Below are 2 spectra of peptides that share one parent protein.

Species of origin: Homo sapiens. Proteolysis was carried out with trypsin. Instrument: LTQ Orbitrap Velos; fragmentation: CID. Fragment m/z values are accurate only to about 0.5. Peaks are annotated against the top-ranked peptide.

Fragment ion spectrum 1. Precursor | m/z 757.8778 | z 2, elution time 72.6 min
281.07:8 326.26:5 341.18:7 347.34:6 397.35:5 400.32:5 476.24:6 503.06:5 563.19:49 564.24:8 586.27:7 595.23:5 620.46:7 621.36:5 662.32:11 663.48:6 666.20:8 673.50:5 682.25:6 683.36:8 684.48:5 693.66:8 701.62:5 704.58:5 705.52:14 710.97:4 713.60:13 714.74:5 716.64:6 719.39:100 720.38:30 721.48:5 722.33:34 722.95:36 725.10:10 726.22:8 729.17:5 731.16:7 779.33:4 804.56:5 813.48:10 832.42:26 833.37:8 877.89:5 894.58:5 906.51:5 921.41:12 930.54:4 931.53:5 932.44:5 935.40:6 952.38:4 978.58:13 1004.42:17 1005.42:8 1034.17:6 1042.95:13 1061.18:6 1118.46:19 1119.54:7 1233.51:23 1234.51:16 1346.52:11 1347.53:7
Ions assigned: 476.24 [y4], 563.19 [y5 +S], 662.32 [y6 +V], 719.39 [y7 +G], 832.42 [y8 +I], 1004.42 [y9 +D[Carbamidomethyl]], 1118.46 [y10 +N], 1233.51 [y11 +D], 1346.52 [y12 +L], 722.33 [y13++ +P], 683.36 [b6], 952.38 [b9 +IGV], 666.20 [b6-NH3], 779.33 [b7-NH3], 935.40 [b9-NH3], 564.24 [y5 isotope], 663.48 [y6 isotope], 720.38 [y7 isotope], 833.37 [y8 isotope], 1005.42 [y9 isotope], 1119.54 [y10 isotope], 1234.51 [y11 isotope], 1347.53 [y12 isotope]
Sequence: APLDND[Carbamidomethyl]IGVSEATR - 90%

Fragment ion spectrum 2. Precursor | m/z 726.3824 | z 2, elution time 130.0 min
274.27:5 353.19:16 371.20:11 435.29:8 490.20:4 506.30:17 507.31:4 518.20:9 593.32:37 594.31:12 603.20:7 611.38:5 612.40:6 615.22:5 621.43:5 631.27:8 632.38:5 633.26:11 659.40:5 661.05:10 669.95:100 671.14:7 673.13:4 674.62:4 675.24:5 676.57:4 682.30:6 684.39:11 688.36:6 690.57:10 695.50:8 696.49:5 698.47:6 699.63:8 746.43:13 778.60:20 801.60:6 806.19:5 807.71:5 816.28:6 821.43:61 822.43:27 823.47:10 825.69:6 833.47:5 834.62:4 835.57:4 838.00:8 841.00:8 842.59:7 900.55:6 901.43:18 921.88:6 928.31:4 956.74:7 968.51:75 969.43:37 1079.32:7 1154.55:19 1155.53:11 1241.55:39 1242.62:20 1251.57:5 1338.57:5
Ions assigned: 435.29 [y3 +FLR], 506.30 [y4 +A], 593.32 [y5 +S], 821.43 [y7 +DL], 968.51 [y8 +F], 1154.55 [y9 +E[Carbamidomethyl]], 1241.55 [y10 +S], 621.43 [y10++], 1338.57 [y11 +P], 669.95 [y11++], 631.27 [b5], 746.43 [b6 +D], 688.36 [y6-H2O], 661.05 [y11-H2O++], 603.20 [a5], 507.31 [y4 isotope], 594.31 [y5 isotope], 822.43 [y7 isotope], 969.43 [y8 isotope], 1155.53 [y9 isotope], 1242.62 [y10 isotope]
Sequence: LPSE[Carbamidomethyl]FDLSAFLR - 90%

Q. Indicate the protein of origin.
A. Beta-galactosidase (lacZ, P00722, Escherichia coli).

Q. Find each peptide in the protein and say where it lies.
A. LPSEFDLSAFLR (168-179), APLDNDIGVSEATR (788-801).

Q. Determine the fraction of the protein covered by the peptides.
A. Of the 1024 residues in the protein, the peptides cover 26, or 3%.